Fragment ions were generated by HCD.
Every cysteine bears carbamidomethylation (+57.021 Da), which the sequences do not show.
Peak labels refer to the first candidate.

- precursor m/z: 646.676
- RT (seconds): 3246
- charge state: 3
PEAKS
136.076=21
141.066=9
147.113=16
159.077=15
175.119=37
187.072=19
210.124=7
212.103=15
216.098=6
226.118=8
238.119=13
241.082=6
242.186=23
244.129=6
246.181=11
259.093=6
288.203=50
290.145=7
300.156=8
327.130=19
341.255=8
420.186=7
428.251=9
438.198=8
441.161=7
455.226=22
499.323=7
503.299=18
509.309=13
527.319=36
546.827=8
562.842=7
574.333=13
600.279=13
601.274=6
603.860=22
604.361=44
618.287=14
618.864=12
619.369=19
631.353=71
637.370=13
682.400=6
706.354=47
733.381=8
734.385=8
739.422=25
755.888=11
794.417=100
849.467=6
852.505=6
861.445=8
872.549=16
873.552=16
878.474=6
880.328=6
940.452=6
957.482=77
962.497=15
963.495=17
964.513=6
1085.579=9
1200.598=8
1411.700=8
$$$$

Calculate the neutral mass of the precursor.
The neutral mass is 1937.006 Da, from (m/z − 1.00728) × 3.

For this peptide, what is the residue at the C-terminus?
Arginine, symbol R.

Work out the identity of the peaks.
175.119: y1
503.299: y4
574.333: y5
631.353: y6
794.417: y7
957.482: y8
1085.579: y9
1200.598: y10
1411.700: y12
706.354: y12²⁺
755.888: y13²⁺
187.072: b2
300.156: b3
428.251: b4
527.319: b5
940.452: y8-NH3
509.309: b5-H2O
964.513: b9-NH3
159.077: a2
499.323: a5
212.103: internal-PN
242.186: internal-LK
244.129: internal-DK
327.130: internal-PND
341.255: internal-LKV
420.186: internal-YGAQ
455.226: internal-PNDK
618.287: internal-PNDKY
136.076: immonium Y

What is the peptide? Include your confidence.
GELKVPNDKYYGAQTVR (99%)

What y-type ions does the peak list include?
y1, y4, y5, y6, y7, y8, y9, y10, y12 and y13.

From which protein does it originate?
Fumarate hydratase, mitochondrial (FH, P07954), residues 58 to 74.

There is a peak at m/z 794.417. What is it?
Ion y7 is the peak at m/z 794.417: the last 7 residues (YGAQTVR), charge 1+.

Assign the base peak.
The signal at m/z 794.417 is annotated y7: the last 7 residues (YGAQTVR), charge 1+.